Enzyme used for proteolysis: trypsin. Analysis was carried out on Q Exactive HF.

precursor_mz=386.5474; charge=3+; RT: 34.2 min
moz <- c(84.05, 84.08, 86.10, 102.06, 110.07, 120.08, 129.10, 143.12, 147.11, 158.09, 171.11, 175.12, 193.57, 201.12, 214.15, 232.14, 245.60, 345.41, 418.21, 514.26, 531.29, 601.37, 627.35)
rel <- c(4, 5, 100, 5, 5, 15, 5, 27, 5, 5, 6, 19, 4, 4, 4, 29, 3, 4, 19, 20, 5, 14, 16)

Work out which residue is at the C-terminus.
The residue is arginine (R).

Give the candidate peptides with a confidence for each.
RIDELLADGR (0.99)

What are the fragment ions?
immonium E-H2O 84.05 | immonium L/I 86.10 | immonium E 102.06 | y_1-NH3 158.09 | y_1 175.12 | y_2 232.14 | y_4 418.21 | b_4 514.26 | y_5 531.29 | b_5 627.35

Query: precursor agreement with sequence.
m/z (calc) = 386.5473; error = +0.3 ppm.